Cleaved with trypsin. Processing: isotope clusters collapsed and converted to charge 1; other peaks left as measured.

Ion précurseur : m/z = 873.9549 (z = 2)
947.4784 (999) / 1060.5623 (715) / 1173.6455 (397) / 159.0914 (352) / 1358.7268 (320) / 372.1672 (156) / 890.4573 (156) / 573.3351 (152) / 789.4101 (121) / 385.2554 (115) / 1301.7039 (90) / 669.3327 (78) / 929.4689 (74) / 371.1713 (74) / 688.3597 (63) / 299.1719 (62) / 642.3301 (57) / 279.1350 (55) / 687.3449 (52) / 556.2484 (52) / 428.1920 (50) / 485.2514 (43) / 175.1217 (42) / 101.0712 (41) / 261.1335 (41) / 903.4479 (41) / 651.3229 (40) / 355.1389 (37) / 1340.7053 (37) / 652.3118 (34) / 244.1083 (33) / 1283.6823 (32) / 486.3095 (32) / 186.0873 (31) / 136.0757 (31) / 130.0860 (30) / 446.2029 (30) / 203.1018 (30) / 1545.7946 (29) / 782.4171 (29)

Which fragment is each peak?
101.0712 imm. Q
159.0914 imm. W
186.0873 internal-GQ
203.1018 b2
244.1083 internal-WG
299.1719 internal-GQL
371.1713 b3-H2O
372.1672 internal-WGQ
385.2554 y3
428.1920 b4-H2O
446.2029 b4
485.2514 internal-WGQL
556.2484 b5-H2O
573.3351 y5
669.3327 b6-H2O
687.3449 b6
688.3597 y6
782.4171 b7-H2O
789.4101 y7
890.4573 y8
929.4689 y9-H2O
947.4784 y9
1060.5623 y10
1173.6455 y11
1301.7039 y12
1340.7053 y13-H2O
1358.7268 y13

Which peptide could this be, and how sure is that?
TTWGQLLGTTDSTPIR
Certainty: 99%